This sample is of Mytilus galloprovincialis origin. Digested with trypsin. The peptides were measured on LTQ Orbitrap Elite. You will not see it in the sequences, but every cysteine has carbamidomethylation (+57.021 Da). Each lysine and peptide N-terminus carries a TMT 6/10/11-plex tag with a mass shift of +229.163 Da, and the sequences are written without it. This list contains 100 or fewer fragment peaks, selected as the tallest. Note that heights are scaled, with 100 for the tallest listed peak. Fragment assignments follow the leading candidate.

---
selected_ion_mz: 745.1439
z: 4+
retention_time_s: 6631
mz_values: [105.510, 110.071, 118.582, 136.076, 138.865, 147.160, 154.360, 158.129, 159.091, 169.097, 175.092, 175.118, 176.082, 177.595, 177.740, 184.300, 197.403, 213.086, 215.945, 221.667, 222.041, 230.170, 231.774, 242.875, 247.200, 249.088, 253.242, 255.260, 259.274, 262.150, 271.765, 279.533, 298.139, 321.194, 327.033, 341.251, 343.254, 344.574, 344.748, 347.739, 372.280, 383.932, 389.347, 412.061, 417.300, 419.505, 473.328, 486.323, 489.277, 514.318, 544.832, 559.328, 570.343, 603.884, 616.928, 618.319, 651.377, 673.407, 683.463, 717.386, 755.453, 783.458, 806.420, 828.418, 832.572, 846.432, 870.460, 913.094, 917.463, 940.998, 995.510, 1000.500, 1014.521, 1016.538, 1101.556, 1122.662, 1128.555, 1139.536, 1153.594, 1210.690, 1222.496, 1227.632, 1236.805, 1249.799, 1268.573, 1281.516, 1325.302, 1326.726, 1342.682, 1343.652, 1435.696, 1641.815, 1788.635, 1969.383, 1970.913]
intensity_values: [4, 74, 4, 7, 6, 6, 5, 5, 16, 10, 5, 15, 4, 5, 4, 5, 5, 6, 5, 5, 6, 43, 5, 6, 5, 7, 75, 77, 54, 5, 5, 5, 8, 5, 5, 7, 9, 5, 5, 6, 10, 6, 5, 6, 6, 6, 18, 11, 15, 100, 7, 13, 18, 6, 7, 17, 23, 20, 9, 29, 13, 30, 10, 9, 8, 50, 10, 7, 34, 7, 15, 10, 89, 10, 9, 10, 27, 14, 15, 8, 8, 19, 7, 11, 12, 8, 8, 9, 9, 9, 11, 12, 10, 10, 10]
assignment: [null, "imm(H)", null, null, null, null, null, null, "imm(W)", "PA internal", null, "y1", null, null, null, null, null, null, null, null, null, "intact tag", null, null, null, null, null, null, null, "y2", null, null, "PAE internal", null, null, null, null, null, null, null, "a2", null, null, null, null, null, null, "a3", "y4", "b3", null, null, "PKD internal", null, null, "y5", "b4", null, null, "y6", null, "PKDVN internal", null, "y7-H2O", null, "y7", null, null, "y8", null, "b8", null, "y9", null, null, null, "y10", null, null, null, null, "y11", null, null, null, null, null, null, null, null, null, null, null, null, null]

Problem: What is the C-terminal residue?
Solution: Arginine, R.

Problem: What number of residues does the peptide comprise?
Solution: A total of 23 residues.

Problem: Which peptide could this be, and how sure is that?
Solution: GINHTEGGWPKDVNPAEVEQVSR - 0.99

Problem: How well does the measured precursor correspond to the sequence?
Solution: The m/z should be 745.1438 in theory, so the error is +0.2 ppm.